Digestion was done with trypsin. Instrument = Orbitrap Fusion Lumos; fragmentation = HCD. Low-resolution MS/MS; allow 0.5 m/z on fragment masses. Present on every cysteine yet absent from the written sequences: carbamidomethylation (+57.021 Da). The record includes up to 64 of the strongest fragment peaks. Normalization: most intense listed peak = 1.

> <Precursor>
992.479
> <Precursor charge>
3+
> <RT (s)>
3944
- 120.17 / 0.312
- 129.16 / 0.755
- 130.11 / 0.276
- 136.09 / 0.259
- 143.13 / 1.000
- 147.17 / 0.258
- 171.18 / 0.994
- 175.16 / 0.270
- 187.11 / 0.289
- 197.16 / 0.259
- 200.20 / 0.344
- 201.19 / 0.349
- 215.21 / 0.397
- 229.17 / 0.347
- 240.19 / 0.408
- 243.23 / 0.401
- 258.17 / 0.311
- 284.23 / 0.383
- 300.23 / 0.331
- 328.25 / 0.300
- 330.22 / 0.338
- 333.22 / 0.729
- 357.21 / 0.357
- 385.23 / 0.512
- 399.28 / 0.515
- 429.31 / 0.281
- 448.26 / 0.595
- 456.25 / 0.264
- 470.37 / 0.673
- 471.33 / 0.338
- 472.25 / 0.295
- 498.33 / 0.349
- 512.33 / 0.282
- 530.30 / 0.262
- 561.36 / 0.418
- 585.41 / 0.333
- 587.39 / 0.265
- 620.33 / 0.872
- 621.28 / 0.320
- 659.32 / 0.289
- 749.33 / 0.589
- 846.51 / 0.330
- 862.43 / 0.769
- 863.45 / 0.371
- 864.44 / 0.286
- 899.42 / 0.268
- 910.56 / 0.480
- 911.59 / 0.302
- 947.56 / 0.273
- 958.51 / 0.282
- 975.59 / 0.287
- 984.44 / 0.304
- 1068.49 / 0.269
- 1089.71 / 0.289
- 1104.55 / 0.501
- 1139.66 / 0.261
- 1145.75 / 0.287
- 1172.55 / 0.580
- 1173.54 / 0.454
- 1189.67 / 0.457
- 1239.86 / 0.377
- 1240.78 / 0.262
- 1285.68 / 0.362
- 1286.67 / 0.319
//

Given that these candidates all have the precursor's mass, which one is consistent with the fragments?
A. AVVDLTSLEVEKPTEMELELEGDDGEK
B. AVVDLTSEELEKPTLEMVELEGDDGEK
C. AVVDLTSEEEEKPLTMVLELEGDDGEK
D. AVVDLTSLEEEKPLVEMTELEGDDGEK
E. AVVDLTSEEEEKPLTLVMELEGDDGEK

Candidate A, AVVDLTSLEVEKPTEMELELEGDDGEK.

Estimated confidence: 99%
Annotation:
129.16  y1-18
143.13  a2
147.17  y1
171.18  b2
333.22  y3
385.23  b4
448.26  y4
498.33  b5
620.33  y6
621.28  y6 M+1
749.33  y7
846.51  y15(2+)
862.43  y8
863.45  y8 M+1
910.56  y16(2+) or b9-18
1104.55  y10
1139.66  b11-17
1145.75  y20(2+)
1239.86  y22(2+)